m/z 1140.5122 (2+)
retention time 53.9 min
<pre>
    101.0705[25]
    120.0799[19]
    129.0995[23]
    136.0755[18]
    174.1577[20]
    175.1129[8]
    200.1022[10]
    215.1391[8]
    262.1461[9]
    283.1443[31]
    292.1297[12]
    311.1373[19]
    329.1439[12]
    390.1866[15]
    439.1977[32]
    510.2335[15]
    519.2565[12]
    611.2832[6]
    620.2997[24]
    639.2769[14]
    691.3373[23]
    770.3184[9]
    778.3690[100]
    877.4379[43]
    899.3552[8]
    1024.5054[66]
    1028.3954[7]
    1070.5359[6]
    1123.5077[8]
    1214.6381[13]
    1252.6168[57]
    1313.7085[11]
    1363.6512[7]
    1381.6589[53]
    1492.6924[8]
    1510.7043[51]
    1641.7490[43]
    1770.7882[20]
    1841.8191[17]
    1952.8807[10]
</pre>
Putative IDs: {"FYQAEMEELDFVSATEQSR": 0.99}
Modifications: none
Theoretical neutral mass: 2279.0052 Da
Share of listed intensity explained: 85%
Bonds covered: 13 of 18
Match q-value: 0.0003
Measured neutral mass: 2279.010 Da
Explained peaks:
mz,ion
519.2565,y(4)
620.2997,y(5)
691.3373,y(6)
778.3690,y(7)
877.4379,y(8)
1024.5054,y(9)
1252.6168,y(11)
1381.6589,y(12)
1510.7043,y(13)
1641.7490,y(14)
1770.7882,y(15)
1841.8191,y(16)
311.1373,b(2)
439.1977,b(3)
510.2335,b(4)
639.2769,b(5)
770.3184,b(6)
899.3552,b(7)
1028.3954,b(8)
1363.6512,y(12)-H2O
1492.6924,y(13)-H2O
283.1443,a(2)
611.2832,a(5)
200.1022,int. QA
292.1297,int. YQ
329.1439,int. QAE
101.0705,imm Q
120.0799,imm F
136.0755,imm Y

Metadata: The digestion used trypsin.